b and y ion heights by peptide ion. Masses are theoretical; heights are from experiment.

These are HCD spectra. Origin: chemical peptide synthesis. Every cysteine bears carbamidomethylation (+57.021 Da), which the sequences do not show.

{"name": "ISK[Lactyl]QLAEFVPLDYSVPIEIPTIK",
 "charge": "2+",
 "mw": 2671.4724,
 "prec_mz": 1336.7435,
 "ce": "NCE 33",
 "peakList": [[147.113,0.04,"y1"],[201.123,0.03,"b2"],[260.197,0.09,"y2"],[361.245,0.03,"y3"],[401.239,0.07,"b3"],[458.297,1.00,"y4"],[529.298,0.34,"b4"],[571.381,0.19,"y5"],[642.382,0.08,"b5"],[700.424,0.10,"y6"],[713.419,0.05,"b6"],[744.421,0.01,"y13++"],[813.508,0.01,"y7"],[842.462,0.07,"b7"],[910.561,0.90,"y8"],[989.530,0.06,"b8"],[1009.629,0.07,"y9"],[1072.598,0.01,"y19++"],[1088.599,0.04,"b9"],[1096.661,0.05,"y10"],[1259.725,0.08,"y11"],[1374.751,0.03,"y12"],[1487.836,0.01,"y13"],[1584.888,0.38,"y14"],[1683.957,0.05,"y15"],[1831.025,0.02,"y16"]]}

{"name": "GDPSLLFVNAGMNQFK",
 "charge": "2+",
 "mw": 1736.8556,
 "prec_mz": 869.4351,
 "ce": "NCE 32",
 "peakList": [[147.113,0.86,"y1"],[270.108,0.22,"b3"],[294.181,0.30,"y2"],[357.140,0.68,"b4"],[422.240,0.11,"y3"],[470.225,1.00,"b5"],[536.283,0.60,"y4"],[583.309,0.74,"b6"],[667.323,0.14,"y5"],[724.345,0.94,"y6"],[730.377,0.31,"b7"],[795.382,0.49,"y7"],[829.445,0.01,"b8"],[909.425,0.97,"y8"],[1008.493,0.87,"y9"],[1071.547,0.01,"b11"],[1155.562,0.99,"y10"],[1268.646,0.47,"y11"],[1381.730,0.14,"y12"],[1444.689,0.14,"b14"],[1591.757,0.02,"b15"]]}

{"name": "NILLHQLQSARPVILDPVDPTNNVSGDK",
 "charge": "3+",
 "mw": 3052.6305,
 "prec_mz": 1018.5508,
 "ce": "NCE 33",
 "peakList": [[147.113,0.11,"y1"],[228.134,0.66,"b2"],[262.140,0.03,"y2"],[319.161,0.10,"y3"],[341.218,0.60,"b3"],[406.193,0.39,"y4"],[454.302,0.13,"b4"],[505.262,0.09,"y5"],[591.361,0.16,"b5"],[619.305,0.13,"y6"],[621.802,0.05,"y12++"],[637.870,0.04,"b11++"],[719.420,0.13,"b6"],[733.348,0.08,"y7"],[735.931,0.04,"b13++"],[792.473,0.06,"b14++"],[832.504,0.07,"b7"],[834.395,0.05,"y8"],[849.015,0.04,"b15++"],[906.528,0.34,"b16++"],[931.448,1.00,"y9"],[960.562,0.08,"b8"],[968.510,0.02,"y18++"],[1004.589,0.03,"b18++"],[1046.475,0.15,"y10"],[1062.102,0.23,"b19++"],[1111.574,0.06,"y21++"],[1168.116,0.19,"y22++"],[1232.146,0.14,"y23++"],[1242.596,0.61,"y12"],[1274.733,0.05,"b11"],[1300.675,0.21,"y24++"],[1324.730,0.02,"b24++"],[1357.217,0.08,"y25++"],[1371.786,0.03,"b12"],[1413.759,0.07,"y26++"],[1812.049,0.05,"b16"]]}

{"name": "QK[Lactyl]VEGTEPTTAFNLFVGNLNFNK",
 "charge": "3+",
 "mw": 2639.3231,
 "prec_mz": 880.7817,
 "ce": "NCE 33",
 "peakList": [[147.113,0.07,"y1"],[261.156,0.33,"y2"],[329.182,0.33,"b2"],[375.201,0.18,"y6++"],[408.224,0.31,"y3"],[422.706,0.02,"b7++"],[428.250,0.21,"b3"],[453.246,0.08,"y8++"],[471.232,0.02,"b8++"],[521.756,0.04,"b9++"],[522.267,0.44,"y4"],[557.293,0.11,"b4"],[572.280,0.04,"b10++"],[607.799,0.04,"b11++"],[635.351,0.16,"y5"],[681.333,0.05,"b12++"],[715.362,0.13,"b6"],[749.394,0.15,"y6"],[749.396,0.15,"y13++"],[794.896,0.07,"b14++"],[806.416,1.00,"y7"],[844.405,0.88,"b7"],[905.484,0.67,"y8"],[941.457,0.04,"b8"],[1042.505,0.06,"b9"],[1052.552,0.73,"y9"],[1143.553,0.07,"b10"],[1165.636,0.21,"y10"],[1214.590,0.13,"b11"],[1279.679,0.21,"y11"],[1361.658,0.02,"b12"],[1426.748,0.10,"y12"],[1475.701,0.04,"b13"],[1497.785,0.05,"y13"]]}

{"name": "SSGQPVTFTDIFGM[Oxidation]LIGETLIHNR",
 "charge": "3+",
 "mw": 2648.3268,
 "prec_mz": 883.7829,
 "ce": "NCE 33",
 "peakList": [[175.071,0.59,"b2"],[175.119,0.58,"y1"],[289.162,0.34,"y2"],[360.151,0.25,"b4"],[426.221,0.40,"y3"],[539.305,0.19,"y4"],[753.437,0.29,"y6"],[882.479,0.15,"y7"],[923.480,0.12,"y16++"],[939.501,1.00,"y8"],[1047.538,0.17,"y18++"],[1052.585,0.45,"y9"],[1145.599,0.49,"y20++"],[1165.669,0.24,"y10"],[1369.726,0.20,"y12"],[1516.794,0.15,"y13"]]}

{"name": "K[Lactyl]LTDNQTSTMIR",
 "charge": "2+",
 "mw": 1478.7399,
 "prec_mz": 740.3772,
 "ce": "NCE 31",
 "peakList": [[175.119,0.22,"y1"],[288.203,0.08,"y2"],[314.207,0.25,"b2"],[415.255,0.18,"b3"],[419.243,0.07,"y3"],[520.291,0.07,"y4"],[530.282,0.06,"b4"],[607.323,0.14,"y5"],[644.325,0.05,"b5"],[708.371,0.34,"y6"],[772.384,0.03,"b6"],[836.429,0.16,"y7"],[950.472,0.28,"y8"],[960.463,0.01,"b8"],[1065.499,0.25,"y9"],[1166.547,1.00,"y10"],[1279.631,0.15,"y11"],[1305.635,0.01,"b11"]]}

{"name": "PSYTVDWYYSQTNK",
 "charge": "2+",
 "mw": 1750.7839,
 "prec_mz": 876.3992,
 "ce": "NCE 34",
 "peakList": [[147.113,0.03,"y1"],[185.092,0.15,"b2"],[348.155,0.15,"b3"],[449.203,0.21,"b4"],[548.271,0.06,"b5"],[1204.527,1.00,"y9"],[1303.595,0.30,"y10"],[1404.643,0.22,"y11"],[1567.706,0.09,"y12"]]}

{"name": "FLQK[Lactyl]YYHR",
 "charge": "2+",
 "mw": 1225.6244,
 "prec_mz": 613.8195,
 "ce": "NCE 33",
 "peakList": [[175.119,0.48,"y1"],[261.160,0.19,"b2"],[312.178,0.25,"y2"],[319.656,0.01,"y4++"],[389.218,0.10,"b3"],[419.714,0.04,"y5++"],[475.241,0.55,"y3"],[483.743,0.11,"y6++"],[540.285,0.16,"y7++"],[589.334,0.05,"b4"],[638.305,0.63,"y4"],[752.398,0.03,"b5"],[838.421,0.77,"y5"],[966.479,1.00,"y6"],[1052.520,0.02,"b7"],[1079.563,0.12,"y7"]]}

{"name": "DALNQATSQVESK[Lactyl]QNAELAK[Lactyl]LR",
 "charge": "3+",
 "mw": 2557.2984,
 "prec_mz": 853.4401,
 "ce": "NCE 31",
 "peakList": [[175.119,0.84,"y1"],[187.071,0.48,"b2"],[288.203,0.86,"y2"],[300.155,0.36,"b3"],[414.198,0.37,"b4"],[488.319,0.54,"y3"],[542.257,0.33,"b5"],[559.356,0.73,"y4"],[613.294,0.17,"b6"],[657.872,0.09,"y10++"],[672.440,0.81,"y5"],[701.388,0.01,"y11++"],[714.342,0.22,"b7"],[722.849,0.01,"b13++"],[801.374,0.14,"b8"],[801.483,1.00,"y6"],[843.900,0.20,"b15++"],[872.520,0.81,"y7"],[879.473,0.01,"y14++"],[929.432,0.04,"b9"],[973.513,0.01,"y16++"],[986.563,0.88,"y8"],[1000.482,0.04,"b18++"],[1009.032,0.05,"y17++"],[1028.501,0.19,"b10"],[1114.621,0.81,"y9"],[1157.543,0.08,"b11"],[1192.601,0.03,"b21++"],[1314.738,0.07,"y10"],[1401.770,0.21,"y11"],[1530.812,0.21,"y12"],[1629.881,0.06,"y13"],[1844.971,0.01,"y15"],[1999.957,0.01,"b18"]]}

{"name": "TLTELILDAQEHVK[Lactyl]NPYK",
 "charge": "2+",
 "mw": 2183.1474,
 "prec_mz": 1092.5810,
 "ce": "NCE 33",
 "peakList": [[147.113,0.40,"y1"],[215.139,1.00,"b2"],[310.176,0.26,"y2"],[316.187,0.32,"b3"],[407.229,0.83,"y3"],[445.229,0.56,"b4"],[521.272,0.26,"y4"],[558.313,0.37,"b5"],[671.397,0.28,"b6"],[721.388,0.52,"y5"],[820.456,0.16,"y6"],[957.515,0.26,"y7"],[1086.558,0.17,"y8"],[1285.654,0.39,"y10"],[1400.680,0.39,"y11"],[1513.765,0.25,"y12"]]}

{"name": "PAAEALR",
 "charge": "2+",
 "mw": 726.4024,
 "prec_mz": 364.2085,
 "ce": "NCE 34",
 "peakList": [[169.097,0.04,"b2"],[175.119,1.00,"y1"],[240.134,0.02,"b3"],[288.203,0.38,"y2"],[359.240,0.38,"y3"],[488.283,0.61,"y4"]]}

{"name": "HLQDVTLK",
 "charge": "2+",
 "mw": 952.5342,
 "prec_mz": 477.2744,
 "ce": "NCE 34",
 "peakList": [[147.113,0.08,"y1"],[251.150,0.04,"b2"],[260.197,0.02,"y2"],[347.680,0.05,"b6++"],[379.209,1.00,"b3"],[494.236,0.90,"b4"],[694.352,0.28,"b6"]]}